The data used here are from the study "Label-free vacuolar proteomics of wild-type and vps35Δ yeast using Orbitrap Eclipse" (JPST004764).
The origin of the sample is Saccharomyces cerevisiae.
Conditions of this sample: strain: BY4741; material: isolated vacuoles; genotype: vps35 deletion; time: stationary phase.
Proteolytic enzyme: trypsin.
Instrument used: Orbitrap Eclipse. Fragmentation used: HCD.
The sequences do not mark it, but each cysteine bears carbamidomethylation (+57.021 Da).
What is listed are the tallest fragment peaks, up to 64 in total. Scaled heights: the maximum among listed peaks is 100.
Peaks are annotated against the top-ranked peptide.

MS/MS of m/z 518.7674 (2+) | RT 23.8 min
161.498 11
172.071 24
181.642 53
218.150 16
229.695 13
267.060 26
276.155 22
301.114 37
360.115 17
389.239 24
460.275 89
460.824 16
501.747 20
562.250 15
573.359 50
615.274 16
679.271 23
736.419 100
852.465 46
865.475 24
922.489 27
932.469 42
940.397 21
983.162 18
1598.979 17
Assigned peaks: 276.16 y2, 389.24 y3, 460.28 y4, 573.36 y5, 736.42 y6, 865.48 y7, 922.49 y8, 172.07 b2, 301.11 b3
Proposed peptide: NGEYIALEK
Probability: 99%
Elemental formula: C46H73N11O16
Calculated mass: 1035.5237 Da
Precursor mass error: -3.3 ppm
Explained intensity: 52%
Observed mass: 1035.520 Da
Order taken from the database: E8-K9